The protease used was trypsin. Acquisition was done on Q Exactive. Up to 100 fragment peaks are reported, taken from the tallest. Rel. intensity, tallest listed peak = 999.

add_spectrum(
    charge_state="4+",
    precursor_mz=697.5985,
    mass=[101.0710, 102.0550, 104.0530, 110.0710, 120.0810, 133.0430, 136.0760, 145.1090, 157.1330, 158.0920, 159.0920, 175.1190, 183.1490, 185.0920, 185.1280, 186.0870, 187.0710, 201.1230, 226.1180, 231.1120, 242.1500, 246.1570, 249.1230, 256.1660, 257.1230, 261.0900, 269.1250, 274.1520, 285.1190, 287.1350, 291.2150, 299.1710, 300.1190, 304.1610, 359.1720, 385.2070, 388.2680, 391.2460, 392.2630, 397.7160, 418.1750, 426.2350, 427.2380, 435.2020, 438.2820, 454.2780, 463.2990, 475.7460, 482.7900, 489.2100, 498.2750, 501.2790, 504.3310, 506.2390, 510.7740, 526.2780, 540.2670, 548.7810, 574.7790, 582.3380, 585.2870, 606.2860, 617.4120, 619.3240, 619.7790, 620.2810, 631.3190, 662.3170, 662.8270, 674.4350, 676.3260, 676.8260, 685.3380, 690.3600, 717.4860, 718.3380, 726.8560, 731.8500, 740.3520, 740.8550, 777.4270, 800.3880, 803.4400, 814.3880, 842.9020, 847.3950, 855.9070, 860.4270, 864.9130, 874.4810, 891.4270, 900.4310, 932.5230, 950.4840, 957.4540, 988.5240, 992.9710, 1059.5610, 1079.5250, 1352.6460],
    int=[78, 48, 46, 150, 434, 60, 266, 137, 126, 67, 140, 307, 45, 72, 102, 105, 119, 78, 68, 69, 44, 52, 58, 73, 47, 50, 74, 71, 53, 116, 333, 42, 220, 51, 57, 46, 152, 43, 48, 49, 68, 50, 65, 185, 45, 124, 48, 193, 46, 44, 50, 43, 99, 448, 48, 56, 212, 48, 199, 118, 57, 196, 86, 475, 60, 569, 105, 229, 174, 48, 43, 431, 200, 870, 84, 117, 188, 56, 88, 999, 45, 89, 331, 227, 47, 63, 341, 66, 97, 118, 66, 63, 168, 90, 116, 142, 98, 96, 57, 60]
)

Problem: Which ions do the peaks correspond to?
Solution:
imm. Q: 101.0710
imm. E: 102.0550
imm. M: 104.0530
imm. F: 120.0810
imm. C(cam): 133.0430
intact tag: 145.1090
internal AL-CO: 157.1330
y1-NH3: 158.0920
y1: 175.1190
internal AL: 185.1280
internal AN: 186.0870
internal FT-H2O: 231.1120
internal LQ: 242.1500
a1: 246.1570
internal FT: 249.1230
internal ALA: 256.1660
internal ANA: 257.1230
internal ME: 261.0900
b1: 274.1520
y2-NH3: 287.1350
internal NAL: 299.1710
y2: 304.1610
y3-NH3: 418.1750
y3: 435.2020
b6++: 475.7460
y4-NH3: 489.2100
y4: 506.2390
b7++: 540.2670
y5: 619.3240
b8++: 620.2810
b9++: 676.8260
y6: 690.3600
b10-H2O++: 731.8500
b10++: 740.8550
y7: 803.4400
b11++: 814.3880
b12-H2O++: 855.9070
b12++: 864.9130
y8: 874.4810
b13-H2O++: 891.4270
b13++: 900.4310
b6: 950.4840
b14++: 957.4540
y9: 988.5240
b15++: 992.9710
y10: 1059.5610
b7: 1079.5250
b9: 1352.6460

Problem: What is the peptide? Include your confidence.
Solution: {"[iTRAQ4plex]-EGMTK[iTRAQ4plex]DEC[Carbamidomethyl]LQFTANALALAMER": "99%"}

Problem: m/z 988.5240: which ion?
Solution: The signal at m/z 988.5240 is annotated y9: the last 9 residues (NALALAMER), charge 1+.

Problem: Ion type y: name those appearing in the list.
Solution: y1, y2, y3, y4, y5, y6, y7, y8, y9 and y10.